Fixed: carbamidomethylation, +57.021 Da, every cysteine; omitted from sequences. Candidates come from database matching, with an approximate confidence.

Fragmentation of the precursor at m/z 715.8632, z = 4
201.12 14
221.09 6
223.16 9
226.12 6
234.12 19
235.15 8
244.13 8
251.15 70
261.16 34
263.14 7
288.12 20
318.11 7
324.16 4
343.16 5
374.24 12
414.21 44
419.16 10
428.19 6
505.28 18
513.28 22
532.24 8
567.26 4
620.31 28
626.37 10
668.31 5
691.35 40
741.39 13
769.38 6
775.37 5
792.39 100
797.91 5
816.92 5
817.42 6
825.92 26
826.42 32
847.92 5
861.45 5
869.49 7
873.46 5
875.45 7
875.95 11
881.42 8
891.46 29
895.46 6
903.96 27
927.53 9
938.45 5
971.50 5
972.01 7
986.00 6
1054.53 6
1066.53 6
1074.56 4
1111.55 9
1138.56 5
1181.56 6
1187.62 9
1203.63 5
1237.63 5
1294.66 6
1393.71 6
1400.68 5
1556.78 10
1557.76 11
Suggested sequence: IHYVLDKPPEGWTGGVGYVTADMINK [0.99]
Elemental formula: C131H198N32O38S
Precursor error: -1.0 ppm
Intensity explained: 78%
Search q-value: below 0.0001
Neutral mass: 2859.424 Da
Order not shown by the fragments: I1-H2, P8-G15, N25-K26
Fragment annotation:
int(VT): 201.12
int(GY): 221.09
a2+: 223.16
int(YV-CO): 235.15
y2-NH3+: 244.13
b2+: 251.15
y2+: 261.16
int(YV): 263.14
int(TAD): 288.12
int(ADM): 318.11
int(PPE): 324.16
y3+: 374.24
b3+: 414.21
int(TADM): 419.16
y4+: 505.28
b4+: 513.28
int(PPEGW): 567.26
y5+: 620.31
b5+: 626.37
int(PPEGWT): 668.31
y6+: 691.35
b6+: 741.39
y7-NH3+: 775.37
y7+: 792.39
b15-H2O++: 816.92
b15-H2O++ M+1: 817.42
b15++: 825.92
b15++ M+1: 826.42
b7+: 869.49
y8-H2O+: 873.46
b16++: 875.45
b16++ M+1: 875.95
y8+: 891.46
b17++: 903.96
y9+: 1054.53
y10+: 1111.55

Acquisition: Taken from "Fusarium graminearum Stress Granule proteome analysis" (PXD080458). The sample was prepared from Fusarium graminearum. The study characterises heat shock-induced stress granule-like structures in the wheat pathogen Fusarium graminearum, using purification followed by RNA-seq and proteomics. Proteins in the stress granule-enriched fraction were compared with whole-cell lysate under heat shock to find putative stress granule components, such as the mRNA export factor FgYra1. Experimental condition: extract: stress granule-enriched fraction. Digestion of the proteins employed trypsin. Mass spectrometer: Q Exactive.